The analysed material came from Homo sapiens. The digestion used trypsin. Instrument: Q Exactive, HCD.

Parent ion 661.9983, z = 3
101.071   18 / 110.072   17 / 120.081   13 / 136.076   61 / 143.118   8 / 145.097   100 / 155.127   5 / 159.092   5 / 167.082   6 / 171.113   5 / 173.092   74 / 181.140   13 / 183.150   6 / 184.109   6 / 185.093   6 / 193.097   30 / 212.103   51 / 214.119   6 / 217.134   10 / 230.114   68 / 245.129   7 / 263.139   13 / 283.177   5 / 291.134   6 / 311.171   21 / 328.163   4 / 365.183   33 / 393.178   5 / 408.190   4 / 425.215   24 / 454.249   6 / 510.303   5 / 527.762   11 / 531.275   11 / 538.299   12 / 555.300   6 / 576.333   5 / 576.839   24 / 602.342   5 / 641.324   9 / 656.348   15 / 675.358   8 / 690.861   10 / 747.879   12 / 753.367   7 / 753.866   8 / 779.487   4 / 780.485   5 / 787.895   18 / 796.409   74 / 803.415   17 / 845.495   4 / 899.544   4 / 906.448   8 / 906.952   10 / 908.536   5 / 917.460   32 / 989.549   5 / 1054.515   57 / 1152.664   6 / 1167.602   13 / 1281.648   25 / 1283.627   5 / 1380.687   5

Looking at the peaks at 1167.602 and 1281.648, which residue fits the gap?
The residue mass of asparagine (N) is 114.043, which matches the gap of 114.046.

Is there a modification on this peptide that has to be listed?
Yes, it is modified: a heavy SILAC label on R17.

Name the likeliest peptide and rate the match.
TAGYPNVNIHNFTTSWR[+6.0201] [0.99]

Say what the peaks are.
145.097 is a2, 173.092 is b2, 796.409 is y13++, 230.114 is b3, 136.076 is immonium Y, 1054.515 is y8, 212.103 is b3-H2O, 365.183 is a4, 917.460 is y7, 1281.648 is y10, 425.215 is internal PNVN, 311.171 is internal PNV, 787.895 is y13-NH3++, 803.415 is y6, 110.072 is immonium H, 656.348 is y5, 1167.602 is y9, 120.081 is immonium F, 181.140 is y1, 538.299 is internal PNVNI, 747.879 is y12++, 527.762 is y8++, 690.861 is y11++, 906.952 is y15++ isotope, 641.324 is y10++, 675.358 is internal PNVNIH, 906.448 is y15++, 454.249 is y3, 555.300 is y4, 214.119 is internal NV, 393.178 is b4, 159.092 is immonium W, 328.163 is internal NVN

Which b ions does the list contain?
b2, b3 and b4.

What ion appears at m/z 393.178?
m/z 393.178 is labelled b4, which refers to the first 4 residues (TAGY), charge 1+.

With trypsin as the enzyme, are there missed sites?
The peptide contains none.

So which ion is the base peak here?
The annotation at m/z 145.097 is a2, which stands for the first 2 residues (TA), charge 1+, minus CO.